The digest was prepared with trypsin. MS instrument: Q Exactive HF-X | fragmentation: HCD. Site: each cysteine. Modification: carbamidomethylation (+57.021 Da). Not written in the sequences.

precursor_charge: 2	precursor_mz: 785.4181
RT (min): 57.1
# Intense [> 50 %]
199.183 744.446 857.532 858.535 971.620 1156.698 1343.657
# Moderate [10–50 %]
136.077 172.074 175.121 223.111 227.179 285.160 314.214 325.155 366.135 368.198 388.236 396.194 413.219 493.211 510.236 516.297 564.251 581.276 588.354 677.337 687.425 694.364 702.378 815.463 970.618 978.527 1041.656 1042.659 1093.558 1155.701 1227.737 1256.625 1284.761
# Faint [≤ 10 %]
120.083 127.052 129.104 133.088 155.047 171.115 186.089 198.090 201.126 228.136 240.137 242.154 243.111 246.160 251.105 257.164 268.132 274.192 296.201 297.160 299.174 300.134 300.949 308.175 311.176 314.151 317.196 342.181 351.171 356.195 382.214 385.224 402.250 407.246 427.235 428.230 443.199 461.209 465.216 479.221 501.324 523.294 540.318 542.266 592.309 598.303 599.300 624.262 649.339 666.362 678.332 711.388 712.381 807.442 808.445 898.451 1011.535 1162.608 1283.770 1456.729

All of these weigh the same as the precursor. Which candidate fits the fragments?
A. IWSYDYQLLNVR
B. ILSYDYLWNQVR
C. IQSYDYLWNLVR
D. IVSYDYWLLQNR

B

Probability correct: 99%
Assigned peaks:
- 136.077: immonium Y
- 175.121: y1
- 199.183: a2
- 227.179: b2
- 257.164: y2-NH3
- 274.192: y2
- 296.201: b3-H2O
- 314.214: b3
- 366.135: internal SYD
- 385.224: y3-NH3
- 402.250: y3
- 479.221: internal LSYD
- 516.297: y4
- 592.309: b5
- 702.378: y5
- 815.463: y6
- 978.527: y7
- 1093.558: y8
- 1256.625: y9
- 1343.657: y10
- 1456.729: y11
Likely interfering peptide: GNLGANAILGVSIAAAR, charge 2, m/z 784.46; its peaks: b2 172.074, y2 246.160, b3 285.160, y3 317.196, b4 342.181, y4 388.236, b5 413.219, y5 501.324, y6 588.354, b7 598.303, y7 687.425, b8 711.388, y8 744.446, y9 857.532, y10 970.618, y11 1041.656, y12 1155.701